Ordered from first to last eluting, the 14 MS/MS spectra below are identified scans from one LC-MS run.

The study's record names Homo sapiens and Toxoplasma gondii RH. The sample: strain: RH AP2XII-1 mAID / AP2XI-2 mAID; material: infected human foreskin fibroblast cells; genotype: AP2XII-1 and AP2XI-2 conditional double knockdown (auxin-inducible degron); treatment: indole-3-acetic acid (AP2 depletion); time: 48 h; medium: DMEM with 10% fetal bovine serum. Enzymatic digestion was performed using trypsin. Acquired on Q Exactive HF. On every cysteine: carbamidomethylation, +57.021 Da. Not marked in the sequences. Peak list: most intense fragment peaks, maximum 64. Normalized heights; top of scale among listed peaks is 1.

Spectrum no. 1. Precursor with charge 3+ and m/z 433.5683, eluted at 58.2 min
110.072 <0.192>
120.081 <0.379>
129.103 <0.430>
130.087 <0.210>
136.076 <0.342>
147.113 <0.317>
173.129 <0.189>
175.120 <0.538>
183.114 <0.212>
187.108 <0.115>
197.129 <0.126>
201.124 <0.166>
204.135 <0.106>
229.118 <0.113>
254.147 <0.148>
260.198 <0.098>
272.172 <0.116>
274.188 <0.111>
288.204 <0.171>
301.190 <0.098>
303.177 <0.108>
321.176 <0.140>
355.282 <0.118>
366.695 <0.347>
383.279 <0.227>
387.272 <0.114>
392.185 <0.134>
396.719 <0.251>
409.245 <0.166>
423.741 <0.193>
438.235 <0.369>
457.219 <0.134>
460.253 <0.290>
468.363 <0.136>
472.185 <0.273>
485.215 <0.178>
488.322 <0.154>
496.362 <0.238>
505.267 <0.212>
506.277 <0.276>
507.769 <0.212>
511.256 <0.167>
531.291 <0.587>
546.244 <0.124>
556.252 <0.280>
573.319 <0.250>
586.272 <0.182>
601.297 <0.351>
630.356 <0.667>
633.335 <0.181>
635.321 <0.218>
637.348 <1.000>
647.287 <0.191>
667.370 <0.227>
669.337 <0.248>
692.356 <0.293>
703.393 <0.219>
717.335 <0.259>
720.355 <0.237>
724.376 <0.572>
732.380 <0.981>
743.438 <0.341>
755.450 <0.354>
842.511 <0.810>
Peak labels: Imm-H 110.072, Imm-Y 136.076, y1 175.120, a4 457.219, y4 460.253, b4 485.215, y5 531.291, b5 556.252, y6 630.356, b6 669.337, y7 743.438
Peptide call: PYSHALVAGIDR (prob. 90%)

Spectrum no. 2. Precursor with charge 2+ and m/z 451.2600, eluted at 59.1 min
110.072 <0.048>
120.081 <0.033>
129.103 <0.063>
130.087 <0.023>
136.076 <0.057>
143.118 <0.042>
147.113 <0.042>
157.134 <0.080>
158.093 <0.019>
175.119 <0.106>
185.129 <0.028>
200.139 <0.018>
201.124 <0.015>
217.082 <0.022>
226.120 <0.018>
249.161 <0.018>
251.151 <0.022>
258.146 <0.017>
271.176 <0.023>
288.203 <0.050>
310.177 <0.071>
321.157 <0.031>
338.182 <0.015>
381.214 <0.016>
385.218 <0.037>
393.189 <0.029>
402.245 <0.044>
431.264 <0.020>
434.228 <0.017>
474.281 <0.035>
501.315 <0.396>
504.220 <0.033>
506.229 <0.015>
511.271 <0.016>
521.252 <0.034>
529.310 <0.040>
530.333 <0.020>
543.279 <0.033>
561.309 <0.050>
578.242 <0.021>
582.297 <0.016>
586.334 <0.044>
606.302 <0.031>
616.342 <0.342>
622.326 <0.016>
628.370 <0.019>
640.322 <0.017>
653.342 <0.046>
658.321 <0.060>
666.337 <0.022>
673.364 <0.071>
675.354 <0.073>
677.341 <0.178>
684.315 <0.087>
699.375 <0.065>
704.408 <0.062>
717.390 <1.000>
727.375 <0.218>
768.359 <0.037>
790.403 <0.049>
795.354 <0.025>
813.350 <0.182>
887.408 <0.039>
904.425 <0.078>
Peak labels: a2 157.134, y1-17 158.093, y1 175.119, b2 185.129, internal TD 217.082, y2-17 271.176, y2 288.203, y3-17 385.218, y3 402.245, y4 501.315, y5 616.342, y6-18 699.375, y6 717.390
Peptide call: ALTDVNLR (prob. 99%)

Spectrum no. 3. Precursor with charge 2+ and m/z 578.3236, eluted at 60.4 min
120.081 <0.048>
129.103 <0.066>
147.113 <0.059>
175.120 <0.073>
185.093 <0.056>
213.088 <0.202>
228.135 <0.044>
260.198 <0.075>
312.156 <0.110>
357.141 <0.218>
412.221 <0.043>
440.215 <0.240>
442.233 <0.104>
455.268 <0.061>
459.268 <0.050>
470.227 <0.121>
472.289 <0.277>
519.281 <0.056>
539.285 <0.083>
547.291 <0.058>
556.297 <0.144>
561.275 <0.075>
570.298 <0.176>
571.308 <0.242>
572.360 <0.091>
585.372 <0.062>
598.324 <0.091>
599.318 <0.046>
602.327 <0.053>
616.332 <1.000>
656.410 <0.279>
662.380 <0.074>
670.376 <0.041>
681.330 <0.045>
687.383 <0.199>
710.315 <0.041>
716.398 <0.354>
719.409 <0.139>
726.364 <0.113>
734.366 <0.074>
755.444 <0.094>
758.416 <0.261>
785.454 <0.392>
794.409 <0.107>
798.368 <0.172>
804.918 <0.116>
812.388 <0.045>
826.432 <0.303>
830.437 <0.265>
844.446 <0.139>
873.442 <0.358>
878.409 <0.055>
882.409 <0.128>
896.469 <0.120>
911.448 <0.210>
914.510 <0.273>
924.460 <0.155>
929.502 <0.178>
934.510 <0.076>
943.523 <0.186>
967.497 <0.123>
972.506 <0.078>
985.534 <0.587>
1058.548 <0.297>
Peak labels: y1 175.120, y4-17 455.268, y4 472.289, y5 585.372, y6 656.410, y7 785.454, y9 985.534
Peptide call: AVAEEAIPTVR (prob. 99%)

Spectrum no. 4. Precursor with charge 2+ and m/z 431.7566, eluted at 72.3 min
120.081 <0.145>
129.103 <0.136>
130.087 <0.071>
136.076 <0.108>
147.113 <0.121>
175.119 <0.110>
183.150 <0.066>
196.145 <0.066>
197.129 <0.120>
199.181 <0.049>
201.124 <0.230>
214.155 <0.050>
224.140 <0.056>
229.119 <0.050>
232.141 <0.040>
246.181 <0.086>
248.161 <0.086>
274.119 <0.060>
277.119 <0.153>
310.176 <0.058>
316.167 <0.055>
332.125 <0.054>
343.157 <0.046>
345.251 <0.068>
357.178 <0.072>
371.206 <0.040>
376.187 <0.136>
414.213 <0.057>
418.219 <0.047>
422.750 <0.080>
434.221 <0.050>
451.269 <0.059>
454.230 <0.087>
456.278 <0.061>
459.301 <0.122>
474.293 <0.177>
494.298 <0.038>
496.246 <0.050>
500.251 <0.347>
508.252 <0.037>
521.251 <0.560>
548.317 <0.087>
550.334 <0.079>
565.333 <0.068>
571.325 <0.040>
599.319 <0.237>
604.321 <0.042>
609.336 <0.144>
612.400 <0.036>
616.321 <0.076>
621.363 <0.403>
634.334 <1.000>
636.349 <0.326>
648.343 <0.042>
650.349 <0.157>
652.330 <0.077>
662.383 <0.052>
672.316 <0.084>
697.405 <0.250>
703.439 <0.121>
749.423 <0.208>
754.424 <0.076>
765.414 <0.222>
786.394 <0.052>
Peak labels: Imm-F 120.081, y1-18 129.103, y1-17 130.087, y1 147.113, b2 201.124, precursor-18^2 422.750, y4 494.298, y5 565.333, y6 662.383, y7 749.423
Peptide call: LSPAFLSK (prob. 90%); else QIFEVVK (prob. 5%)
The fragments do not clearly separate these candidates.

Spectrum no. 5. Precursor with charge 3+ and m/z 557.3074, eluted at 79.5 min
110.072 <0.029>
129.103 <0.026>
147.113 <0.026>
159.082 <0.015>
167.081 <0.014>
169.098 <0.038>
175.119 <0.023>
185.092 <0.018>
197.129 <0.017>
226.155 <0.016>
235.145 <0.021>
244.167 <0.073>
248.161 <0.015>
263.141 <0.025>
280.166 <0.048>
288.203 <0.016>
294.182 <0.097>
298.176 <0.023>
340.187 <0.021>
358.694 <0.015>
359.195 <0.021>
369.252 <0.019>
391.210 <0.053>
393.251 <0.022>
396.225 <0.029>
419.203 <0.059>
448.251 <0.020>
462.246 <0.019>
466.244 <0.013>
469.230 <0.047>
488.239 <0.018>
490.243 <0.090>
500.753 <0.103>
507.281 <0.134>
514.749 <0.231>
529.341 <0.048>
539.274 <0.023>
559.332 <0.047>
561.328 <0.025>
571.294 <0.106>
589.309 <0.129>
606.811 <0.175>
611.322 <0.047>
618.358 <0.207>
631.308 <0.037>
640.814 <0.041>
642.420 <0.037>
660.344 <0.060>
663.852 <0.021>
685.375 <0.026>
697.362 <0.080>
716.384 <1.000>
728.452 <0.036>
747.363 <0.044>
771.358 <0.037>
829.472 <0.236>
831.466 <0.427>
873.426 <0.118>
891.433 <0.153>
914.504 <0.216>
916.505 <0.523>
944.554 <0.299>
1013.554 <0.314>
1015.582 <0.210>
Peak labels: Imm-H 110.072, y1-18 129.103, y1 147.113, y2-18 226.155, y2 244.167, a4 391.210, b4 419.203, a5 462.246, b5 490.243, b11^2 514.749, y5 529.341, b12^2 571.294, b6 589.309, b13^2 606.811, y6 642.420, b7 660.344, b10-18 873.426, b10 891.433
Peptide call: (pyro)-QGLHAVASSGHLALTPK (prob. 99%)
Likely also present: VPSLPLEETK [z=2] - b2 197.129, y2 248.161, y6 716.384, y7 829.472, y8 916.505, y9 1013.554

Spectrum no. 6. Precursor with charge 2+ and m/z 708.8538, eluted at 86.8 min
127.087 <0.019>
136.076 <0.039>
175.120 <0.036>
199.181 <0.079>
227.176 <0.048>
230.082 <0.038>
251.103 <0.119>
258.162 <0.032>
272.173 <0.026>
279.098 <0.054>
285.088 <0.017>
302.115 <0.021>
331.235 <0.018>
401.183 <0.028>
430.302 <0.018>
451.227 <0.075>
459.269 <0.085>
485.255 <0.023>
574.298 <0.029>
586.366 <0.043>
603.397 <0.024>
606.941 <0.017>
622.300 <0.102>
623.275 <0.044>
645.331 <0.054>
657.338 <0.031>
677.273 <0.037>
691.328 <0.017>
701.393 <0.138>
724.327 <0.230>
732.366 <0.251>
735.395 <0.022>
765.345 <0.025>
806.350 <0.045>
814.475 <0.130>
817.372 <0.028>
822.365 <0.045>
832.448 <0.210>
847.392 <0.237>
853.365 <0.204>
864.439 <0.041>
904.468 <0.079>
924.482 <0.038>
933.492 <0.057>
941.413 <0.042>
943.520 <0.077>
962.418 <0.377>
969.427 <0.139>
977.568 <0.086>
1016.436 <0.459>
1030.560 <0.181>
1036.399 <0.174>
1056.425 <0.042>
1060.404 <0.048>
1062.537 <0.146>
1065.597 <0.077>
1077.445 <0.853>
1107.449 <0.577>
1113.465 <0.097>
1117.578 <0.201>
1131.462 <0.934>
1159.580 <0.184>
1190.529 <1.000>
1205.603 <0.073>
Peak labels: y1 175.120, a2 199.181, b2 227.176, y4 459.269, y5 574.298, y6 645.331, y7 732.366, y8 847.392, y9 962.418, y10 1077.445, y11 1190.529
Peptide call: LLLDDDSADNLGR (prob. 99%)
Likely also present: VWDYETGDFER [z=2] - b3 401.183, y6 724.327, y7 853.365, y8 1016.436, y9 1131.462

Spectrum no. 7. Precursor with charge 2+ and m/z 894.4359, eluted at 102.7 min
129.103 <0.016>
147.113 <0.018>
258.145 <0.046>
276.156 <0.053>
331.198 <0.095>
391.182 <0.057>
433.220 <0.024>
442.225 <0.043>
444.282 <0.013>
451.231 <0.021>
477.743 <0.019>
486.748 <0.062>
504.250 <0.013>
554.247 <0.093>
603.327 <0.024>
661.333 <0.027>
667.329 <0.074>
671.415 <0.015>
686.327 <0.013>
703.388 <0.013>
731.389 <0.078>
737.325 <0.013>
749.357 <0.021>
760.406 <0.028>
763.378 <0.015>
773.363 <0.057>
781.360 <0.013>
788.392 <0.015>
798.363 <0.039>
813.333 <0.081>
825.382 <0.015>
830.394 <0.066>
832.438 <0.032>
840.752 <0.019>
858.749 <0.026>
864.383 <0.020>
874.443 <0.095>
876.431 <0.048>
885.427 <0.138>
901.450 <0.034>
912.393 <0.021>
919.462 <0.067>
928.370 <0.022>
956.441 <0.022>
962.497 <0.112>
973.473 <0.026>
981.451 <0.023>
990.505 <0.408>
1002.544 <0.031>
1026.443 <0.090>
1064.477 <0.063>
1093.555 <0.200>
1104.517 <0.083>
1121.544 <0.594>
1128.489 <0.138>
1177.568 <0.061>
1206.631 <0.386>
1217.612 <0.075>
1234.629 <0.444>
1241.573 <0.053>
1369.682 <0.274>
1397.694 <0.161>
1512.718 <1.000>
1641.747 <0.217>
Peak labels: y1-18 129.103, y1 147.113, y2-18 258.145, y2 276.156, y3 391.182, b3 433.220, b8-18^2 451.231, b9-18^2 486.748, y4 554.247, b5 603.327, y5 667.329, a6 703.388, b6 731.389, y6 798.363, b7 832.438, precursor-18^2 885.427, b8-18 901.450, b8 919.462, y8 956.441, b9-17 973.473, b9 990.505, a10 1093.555, b10-17 1104.517, b10 1121.544, a11 1206.631, b11-17 1217.612, b11 1234.629, b12 1397.694, b13 1512.718, b14 1641.747
Peptide call: RFEGLQTSAMLYDEK (prob. 99%)

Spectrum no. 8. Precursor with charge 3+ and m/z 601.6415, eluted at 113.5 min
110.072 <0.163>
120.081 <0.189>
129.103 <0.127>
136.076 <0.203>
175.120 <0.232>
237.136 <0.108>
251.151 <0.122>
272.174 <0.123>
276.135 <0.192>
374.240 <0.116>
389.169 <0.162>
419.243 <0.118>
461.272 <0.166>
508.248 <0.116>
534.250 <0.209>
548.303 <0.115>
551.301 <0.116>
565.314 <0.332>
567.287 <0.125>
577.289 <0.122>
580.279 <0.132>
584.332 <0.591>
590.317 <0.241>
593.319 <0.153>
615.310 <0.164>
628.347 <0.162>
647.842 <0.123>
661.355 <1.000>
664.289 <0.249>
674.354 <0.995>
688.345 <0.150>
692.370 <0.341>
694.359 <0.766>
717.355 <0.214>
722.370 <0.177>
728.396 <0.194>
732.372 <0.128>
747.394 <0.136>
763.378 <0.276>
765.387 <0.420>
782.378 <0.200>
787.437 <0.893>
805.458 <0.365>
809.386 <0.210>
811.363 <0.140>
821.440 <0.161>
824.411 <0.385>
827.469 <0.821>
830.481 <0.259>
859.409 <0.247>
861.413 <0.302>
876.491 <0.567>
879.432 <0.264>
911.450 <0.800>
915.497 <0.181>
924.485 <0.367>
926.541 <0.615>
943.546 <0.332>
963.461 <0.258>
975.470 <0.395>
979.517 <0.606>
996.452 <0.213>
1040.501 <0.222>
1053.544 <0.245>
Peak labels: Imm-H 110.072, y1 175.120, b5 580.279, y12^2 647.842, y6 674.354, b7-18 732.372, y7 787.437, b8-18 861.413, b8 879.432, y8 924.485, y9 1053.544
Peptide call: EELHAAVEHLGDDVLR (prob. 90%)
Likely also present: HVSIQEAESYAESVGAK [z=3] - b2 237.136, y5 461.272, b5 565.314, y6 590.317, y7 661.355, b6 694.359, y9 911.450, y10 1040.501

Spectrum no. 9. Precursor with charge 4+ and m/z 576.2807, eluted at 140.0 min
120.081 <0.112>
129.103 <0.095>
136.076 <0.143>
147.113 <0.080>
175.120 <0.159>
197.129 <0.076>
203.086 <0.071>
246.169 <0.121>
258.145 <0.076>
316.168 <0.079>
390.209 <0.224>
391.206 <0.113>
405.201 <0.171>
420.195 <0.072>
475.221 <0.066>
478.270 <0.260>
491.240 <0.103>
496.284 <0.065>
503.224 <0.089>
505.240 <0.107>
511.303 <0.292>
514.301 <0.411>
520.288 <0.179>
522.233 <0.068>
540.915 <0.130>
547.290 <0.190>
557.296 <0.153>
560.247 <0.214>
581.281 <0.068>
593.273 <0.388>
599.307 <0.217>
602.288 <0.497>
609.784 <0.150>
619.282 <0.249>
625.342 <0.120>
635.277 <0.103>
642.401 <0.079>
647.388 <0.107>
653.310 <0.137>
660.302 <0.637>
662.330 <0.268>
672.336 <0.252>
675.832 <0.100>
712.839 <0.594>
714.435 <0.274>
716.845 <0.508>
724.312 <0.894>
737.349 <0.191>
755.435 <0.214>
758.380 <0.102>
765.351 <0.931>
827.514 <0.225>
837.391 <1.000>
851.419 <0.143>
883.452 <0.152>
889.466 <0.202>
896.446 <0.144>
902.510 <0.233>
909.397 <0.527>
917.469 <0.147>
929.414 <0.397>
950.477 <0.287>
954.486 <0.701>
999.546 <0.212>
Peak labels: Imm-F 120.081, y1-18 129.103, Imm-Y 136.076, y1 147.113, y2-17 258.145, a3 475.221, b3 503.224, b4 602.288, y12^2 712.839, b5 765.351
Peptide call: RCWVYLGSFEDDRETLQK (prob. 90%)
Likely also present: MALLMAEMSR [z=2] - y1 175.120, b2 203.086, b3 316.168, y4 522.233, y5 593.273, y6 724.312, y8 950.477

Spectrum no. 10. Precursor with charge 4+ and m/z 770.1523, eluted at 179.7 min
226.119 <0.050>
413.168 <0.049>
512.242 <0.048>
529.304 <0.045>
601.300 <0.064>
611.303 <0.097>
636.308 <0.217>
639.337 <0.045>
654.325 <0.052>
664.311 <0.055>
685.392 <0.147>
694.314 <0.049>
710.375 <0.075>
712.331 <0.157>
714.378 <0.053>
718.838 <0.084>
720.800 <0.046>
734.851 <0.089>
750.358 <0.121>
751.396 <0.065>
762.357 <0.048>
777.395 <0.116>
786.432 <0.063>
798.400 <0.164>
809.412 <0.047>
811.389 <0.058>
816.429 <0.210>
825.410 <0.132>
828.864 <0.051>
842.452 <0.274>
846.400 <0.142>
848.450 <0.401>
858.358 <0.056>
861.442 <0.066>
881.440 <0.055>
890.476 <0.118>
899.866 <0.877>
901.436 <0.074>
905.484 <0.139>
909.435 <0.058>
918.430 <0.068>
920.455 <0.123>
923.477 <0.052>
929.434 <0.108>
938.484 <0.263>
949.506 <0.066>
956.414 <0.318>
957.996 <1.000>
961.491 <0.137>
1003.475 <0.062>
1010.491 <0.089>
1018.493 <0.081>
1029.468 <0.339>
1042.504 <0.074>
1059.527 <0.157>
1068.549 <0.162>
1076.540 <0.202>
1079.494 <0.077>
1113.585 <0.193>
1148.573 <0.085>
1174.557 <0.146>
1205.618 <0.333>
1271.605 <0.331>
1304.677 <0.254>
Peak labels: b6-17 639.337, y8-18 786.432, b23^3 811.389, y15^2 816.429, y9 905.484, b9 938.484, y18^2 957.996, y10 1068.549, y11 1205.618, y12 1304.677
Peptide call: ILKEGDGPQPQPGEEVVVHYTGTLLDGTK (prob. 90%)

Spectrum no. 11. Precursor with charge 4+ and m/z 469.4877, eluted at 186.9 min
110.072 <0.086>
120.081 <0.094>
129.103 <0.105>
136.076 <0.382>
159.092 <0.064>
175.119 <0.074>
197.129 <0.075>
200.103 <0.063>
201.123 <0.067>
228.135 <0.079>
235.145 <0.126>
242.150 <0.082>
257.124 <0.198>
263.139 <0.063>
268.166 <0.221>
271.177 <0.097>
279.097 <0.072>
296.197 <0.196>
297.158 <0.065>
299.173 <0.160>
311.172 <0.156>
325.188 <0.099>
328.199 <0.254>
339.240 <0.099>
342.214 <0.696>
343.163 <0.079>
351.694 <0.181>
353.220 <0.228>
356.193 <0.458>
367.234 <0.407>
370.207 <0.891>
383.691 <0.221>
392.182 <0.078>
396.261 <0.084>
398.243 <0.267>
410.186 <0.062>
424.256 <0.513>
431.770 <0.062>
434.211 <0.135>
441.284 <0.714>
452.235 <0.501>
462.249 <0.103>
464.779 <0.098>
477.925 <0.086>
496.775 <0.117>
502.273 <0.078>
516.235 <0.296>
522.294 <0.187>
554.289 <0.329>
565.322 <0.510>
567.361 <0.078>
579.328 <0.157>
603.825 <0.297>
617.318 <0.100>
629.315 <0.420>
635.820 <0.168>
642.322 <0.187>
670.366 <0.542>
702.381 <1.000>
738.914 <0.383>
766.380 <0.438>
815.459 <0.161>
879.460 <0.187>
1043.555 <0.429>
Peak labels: Imm-H 110.072, Imm-Y 136.076, y1 175.119, a2 235.145, b2 263.139, y6-64^2 351.694, y6^2 383.691, y4-64 452.235, y8-64^2 464.779, y8^2 496.775, y4 516.235, y9-64^2 522.294, y9^2 554.289, y5-64 565.322, y10-64^2 603.825, y5 629.315, y10^2 635.820, y6-64 702.381, y6 766.380, y7-64 815.459, y7 879.460
Peptide call: VYADGVYDLLHLGHM(ox)R (prob. 99%)

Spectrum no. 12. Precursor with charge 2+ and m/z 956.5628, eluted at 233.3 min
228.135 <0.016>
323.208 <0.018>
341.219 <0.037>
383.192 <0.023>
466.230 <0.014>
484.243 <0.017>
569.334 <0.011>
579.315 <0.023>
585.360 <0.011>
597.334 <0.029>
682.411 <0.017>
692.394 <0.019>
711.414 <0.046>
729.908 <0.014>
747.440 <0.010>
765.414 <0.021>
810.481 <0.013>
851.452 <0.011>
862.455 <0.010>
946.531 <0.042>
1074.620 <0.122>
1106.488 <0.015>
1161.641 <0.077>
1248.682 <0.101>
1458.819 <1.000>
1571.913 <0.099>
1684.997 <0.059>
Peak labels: b2 228.135, b3-18 323.208, b3 341.219, y14^2 729.908, y7 765.414, y10 1074.620, y11 1161.641, y12 1248.682, y14 1458.819, y15 1571.913, y16 1684.997
Peptide call: QVLLPLSSPLVTSTTSLR (prob. 90%)

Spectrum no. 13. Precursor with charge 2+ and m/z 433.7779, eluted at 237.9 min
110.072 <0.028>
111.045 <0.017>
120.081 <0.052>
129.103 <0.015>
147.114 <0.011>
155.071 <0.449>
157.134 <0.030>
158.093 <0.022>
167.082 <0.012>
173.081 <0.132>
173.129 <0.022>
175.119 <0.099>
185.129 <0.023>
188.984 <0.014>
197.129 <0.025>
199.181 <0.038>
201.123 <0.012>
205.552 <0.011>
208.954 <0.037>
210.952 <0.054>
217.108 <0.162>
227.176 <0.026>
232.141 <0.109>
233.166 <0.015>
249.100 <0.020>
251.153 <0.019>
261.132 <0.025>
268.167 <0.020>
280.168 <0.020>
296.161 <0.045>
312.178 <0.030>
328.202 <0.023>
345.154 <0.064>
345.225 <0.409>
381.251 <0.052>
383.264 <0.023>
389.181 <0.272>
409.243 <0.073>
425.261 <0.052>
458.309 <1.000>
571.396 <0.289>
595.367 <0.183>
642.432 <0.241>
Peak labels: internal LA-28 157.134, y1-17 158.093, y1 175.119, internal LA 185.129, a2 197.129, internal LL-28 199.181, internal LL 227.176, y2 232.141, a3 268.167, b3 296.161, y3-17 328.202, y3 345.225, a4 381.251, b4 409.243, precursor-17^2 425.261, y4 458.309, y5 571.396, y6 642.432
Peptide call: (pyro)-QLALLLGR (prob. 99%)

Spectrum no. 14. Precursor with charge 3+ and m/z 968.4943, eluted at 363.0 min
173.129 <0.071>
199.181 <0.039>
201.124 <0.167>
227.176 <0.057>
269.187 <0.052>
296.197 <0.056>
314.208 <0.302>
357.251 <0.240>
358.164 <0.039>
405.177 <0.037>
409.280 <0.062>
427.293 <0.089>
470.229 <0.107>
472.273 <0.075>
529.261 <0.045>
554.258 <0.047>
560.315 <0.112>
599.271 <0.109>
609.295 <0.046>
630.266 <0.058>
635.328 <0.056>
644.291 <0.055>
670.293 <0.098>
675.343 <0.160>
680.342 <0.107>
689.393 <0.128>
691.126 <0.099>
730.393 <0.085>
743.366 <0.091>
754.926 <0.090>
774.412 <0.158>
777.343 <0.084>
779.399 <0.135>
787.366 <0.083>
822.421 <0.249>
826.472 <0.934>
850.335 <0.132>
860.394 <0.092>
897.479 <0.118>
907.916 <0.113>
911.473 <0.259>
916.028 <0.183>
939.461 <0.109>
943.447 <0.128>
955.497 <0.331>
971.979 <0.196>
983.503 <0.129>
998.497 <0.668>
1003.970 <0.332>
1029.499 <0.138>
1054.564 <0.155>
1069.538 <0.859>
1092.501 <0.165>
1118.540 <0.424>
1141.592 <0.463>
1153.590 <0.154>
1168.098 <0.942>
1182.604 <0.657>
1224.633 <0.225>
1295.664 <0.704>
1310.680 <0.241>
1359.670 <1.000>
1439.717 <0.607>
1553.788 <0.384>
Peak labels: a2 173.129, b2 201.124, b3-18 296.197, b3 314.208, y3 357.251, internal VAM(ox)S 405.177, b4-18 409.280, b4 427.293, y4 472.273, y12^2 680.342, y7 826.472, y8 955.497, y19^2 1003.970, y9 1054.564, y10 1141.592, y12 1359.670
Peptide call: SLLLLEDLGSSMADVAM(ox)SVEPEKDPLK (prob. 85%)
Likely also present: AASTTAAALHASAESAEPGESLDALLEQLASHVDSLQGR [z=4] - y5 560.315, y6 675.343, y7 774.412, y9 998.497, y10 1069.538, y12 1310.680, y13 1439.717